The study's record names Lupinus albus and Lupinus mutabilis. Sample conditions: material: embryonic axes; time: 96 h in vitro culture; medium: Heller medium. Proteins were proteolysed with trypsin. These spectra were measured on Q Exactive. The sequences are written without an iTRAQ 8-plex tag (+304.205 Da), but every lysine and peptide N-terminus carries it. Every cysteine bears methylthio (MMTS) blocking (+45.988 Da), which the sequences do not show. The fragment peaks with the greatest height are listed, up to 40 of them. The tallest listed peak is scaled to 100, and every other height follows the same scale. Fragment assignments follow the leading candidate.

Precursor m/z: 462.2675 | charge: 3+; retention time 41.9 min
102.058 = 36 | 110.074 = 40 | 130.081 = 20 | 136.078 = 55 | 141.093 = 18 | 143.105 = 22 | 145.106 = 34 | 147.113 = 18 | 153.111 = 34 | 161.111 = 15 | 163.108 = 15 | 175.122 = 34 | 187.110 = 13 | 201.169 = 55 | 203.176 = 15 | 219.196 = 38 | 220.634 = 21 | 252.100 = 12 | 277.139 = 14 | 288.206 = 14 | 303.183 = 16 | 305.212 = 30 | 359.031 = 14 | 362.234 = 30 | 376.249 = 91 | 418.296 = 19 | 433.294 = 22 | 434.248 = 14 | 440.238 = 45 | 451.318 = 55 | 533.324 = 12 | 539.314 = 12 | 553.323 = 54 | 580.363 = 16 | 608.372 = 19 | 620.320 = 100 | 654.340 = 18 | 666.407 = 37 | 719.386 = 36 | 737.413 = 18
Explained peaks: {"y1 +R": 175.122, "y2 +Q": 303.183, "y3 +H": 440.238, "y4 +L": 553.323, "y5 +L": 666.407, "b1 +A": 376.249, "b3 +ED": 620.320, "b4 +V": 719.386, "immonium H": 110.074, "tag ion": 305.212}
Candidate peptides: {"AEDVLLHQR": "99%"}
PTMs: only the fixed ones | Bonds covered: 7 of 8 | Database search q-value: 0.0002 | Precursor neutral mass: 1383.781 Da | Order taken from the database: E2-D3